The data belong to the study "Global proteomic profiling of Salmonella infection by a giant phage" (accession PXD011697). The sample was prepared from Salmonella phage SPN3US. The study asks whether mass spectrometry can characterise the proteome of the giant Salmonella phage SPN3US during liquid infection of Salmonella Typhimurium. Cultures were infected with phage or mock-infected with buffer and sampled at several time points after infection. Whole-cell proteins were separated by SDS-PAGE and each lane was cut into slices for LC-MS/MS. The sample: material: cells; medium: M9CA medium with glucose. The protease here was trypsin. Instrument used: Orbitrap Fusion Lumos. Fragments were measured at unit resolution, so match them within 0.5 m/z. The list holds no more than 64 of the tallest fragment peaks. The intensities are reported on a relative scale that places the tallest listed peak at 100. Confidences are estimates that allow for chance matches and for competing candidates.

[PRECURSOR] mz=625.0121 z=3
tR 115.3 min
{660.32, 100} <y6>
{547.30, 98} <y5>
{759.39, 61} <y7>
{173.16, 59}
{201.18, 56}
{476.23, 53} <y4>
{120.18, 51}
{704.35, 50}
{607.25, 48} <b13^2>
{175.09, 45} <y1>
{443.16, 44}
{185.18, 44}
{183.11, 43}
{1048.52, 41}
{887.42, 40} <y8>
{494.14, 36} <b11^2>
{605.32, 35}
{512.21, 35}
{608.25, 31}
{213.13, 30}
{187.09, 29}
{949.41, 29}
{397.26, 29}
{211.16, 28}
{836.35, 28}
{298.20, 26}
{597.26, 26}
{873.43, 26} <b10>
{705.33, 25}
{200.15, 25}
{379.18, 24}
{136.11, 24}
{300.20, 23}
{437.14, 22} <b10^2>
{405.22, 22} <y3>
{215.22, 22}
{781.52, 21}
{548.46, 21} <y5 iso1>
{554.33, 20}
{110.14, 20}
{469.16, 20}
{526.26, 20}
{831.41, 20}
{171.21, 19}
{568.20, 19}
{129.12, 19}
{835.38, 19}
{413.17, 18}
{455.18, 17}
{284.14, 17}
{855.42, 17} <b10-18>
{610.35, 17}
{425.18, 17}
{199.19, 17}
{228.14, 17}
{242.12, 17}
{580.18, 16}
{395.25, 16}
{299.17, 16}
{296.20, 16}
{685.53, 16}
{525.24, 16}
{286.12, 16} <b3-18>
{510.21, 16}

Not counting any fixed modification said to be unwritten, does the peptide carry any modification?
No modification to report.

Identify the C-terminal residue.
R (arginine).

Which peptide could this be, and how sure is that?
TTTGDGIVAGLQVLAAMVR
Posterior probability: 99%
Not ruled out: none

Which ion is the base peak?
The signal at m/z 660.32 corresponds to y6, namely the last 6 residues (LAAMVR), charge 1+.

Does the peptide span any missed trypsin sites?
The peptide contains none.

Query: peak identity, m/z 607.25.
The ion observed at m/z 607.25 is b13^2. It represents the first 13 residues (TTTGDGIVAGLQV), charge 2+.